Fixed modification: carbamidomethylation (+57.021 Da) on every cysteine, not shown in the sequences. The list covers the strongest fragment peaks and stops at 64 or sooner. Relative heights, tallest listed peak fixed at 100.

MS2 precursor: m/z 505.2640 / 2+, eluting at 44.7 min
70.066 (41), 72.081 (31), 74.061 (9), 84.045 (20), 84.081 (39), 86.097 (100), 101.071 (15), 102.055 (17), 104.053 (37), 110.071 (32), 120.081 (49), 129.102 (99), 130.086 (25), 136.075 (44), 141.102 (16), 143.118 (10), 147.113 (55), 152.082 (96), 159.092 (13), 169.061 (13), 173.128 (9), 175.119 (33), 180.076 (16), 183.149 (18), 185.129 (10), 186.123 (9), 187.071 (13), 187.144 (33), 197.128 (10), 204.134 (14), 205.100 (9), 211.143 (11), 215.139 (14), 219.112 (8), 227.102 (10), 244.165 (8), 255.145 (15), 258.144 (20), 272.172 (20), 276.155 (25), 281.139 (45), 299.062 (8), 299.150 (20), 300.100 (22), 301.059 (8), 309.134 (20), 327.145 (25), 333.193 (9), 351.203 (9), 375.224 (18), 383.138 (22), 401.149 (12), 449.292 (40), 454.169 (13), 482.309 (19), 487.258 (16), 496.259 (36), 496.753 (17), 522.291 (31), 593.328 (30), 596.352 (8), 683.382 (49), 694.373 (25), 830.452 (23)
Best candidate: [Acetyl]-HFSNPIPR - 80%; alternatively something unlisted - 20%
Observed mass: 1008.513 Da
What each peak is:
70.066 → immonium P
86.097 → immonium L/I
110.071 → immonium H
120.081 → immonium F
152.082 → a1
175.119 → y1
180.076 → b1
255.145 → y2-NH3
272.172 → y2
299.150 → a2
309.134 → b2-H2O
327.145 → b2
333.193 → y6-H2O 2+
482.309 → y4
496.259 → parent-H2O 2+
496.753 → parent-NH3 2+
596.352 → y5
683.382 → y6
830.452 → y7

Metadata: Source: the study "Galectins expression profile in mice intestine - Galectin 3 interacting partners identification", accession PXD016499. Material from Mus musculus was analysed. The study asks whether glycolipid- and galectin-driven (GL-Lect) endocytosis operates in mouse intestinal enterocytes. Galectins in jejunum enterocyte lysates were enriched with lactose beads and identified by MS. His-tagged galectin-3 bound to jejunum (versus PBS alone) was pulled down with Ni-NTA to identify its binding partners. The protease used was trypsin. The fragmentation method was HCD.